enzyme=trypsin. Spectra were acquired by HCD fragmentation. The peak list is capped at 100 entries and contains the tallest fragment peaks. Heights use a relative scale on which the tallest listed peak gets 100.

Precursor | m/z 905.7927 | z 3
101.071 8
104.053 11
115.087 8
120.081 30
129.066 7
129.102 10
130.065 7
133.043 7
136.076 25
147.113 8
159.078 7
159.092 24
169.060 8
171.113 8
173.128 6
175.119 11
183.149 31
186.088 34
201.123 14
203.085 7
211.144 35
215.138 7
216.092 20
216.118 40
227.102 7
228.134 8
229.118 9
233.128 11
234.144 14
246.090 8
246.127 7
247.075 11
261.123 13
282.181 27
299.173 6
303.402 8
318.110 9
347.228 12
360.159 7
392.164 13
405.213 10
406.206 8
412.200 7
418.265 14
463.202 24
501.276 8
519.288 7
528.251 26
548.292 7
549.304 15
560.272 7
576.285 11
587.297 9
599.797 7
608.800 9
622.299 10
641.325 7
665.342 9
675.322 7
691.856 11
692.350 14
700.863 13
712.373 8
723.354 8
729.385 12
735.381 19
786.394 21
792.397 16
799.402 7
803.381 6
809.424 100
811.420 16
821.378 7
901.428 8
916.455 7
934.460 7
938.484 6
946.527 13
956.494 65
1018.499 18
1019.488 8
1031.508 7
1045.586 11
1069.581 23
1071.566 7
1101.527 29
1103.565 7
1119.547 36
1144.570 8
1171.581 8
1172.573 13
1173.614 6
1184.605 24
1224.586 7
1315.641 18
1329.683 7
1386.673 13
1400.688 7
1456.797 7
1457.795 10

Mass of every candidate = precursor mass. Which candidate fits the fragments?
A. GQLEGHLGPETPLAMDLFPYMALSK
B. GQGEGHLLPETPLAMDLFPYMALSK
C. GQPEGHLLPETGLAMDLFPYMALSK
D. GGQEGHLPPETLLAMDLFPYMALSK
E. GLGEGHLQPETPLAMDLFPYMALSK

GQLEGHLGPETPLAMDLFPYMALSK, labeled A. The b and y ion matches total 26 for A, 22 for B, 18 for C, 17 for D and 23 for E.

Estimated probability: 99%
Assignments:
809.42: y7+
956.49: y8+
1119.55: b11+
211.14: int PL
186.09: b2+
183.15: int PL-CO
120.08: immonium F
1101.53: b11-H2O+
282.18: int PLA
528.25: int PLAMD
136.08: immonium Y
463.20: int PYMA
1184.61: y10+
1069.58: y9+
735.38: b7+
1018.50: b10+
1315.64: y11+
792.40: b8+
549.30: y5+
234.14: y2+
418.27: y4+
201.12: y4-NH3++
692.35: b14-NH3++
392.16: int PYM
261.12: int PY
1386.67: y12+
700.86: b14++
347.23: y3+
247.08: int MD
233.13: int PY-CO
691.86: b14-H2O++
576.29: int PYMAL
104.05: immonium M
622.30: b6+
129.10: y1-H2O+
405.21: y7++
608.80: b12++
229.12: int DL
318.11: int AMD
665.34: b13++
169.06: b2-NH3+
101.07: immonium Q
147.11: y1+
712.37: y6+
1144.57: y21++
171.11: int LG
1329.68: b13+
360.16: int MDL
599.80: b12-H2O++
560.27: b11++
203.09: int AM
227.10: int PE
299.17: b3+
938.48: y8-H2O+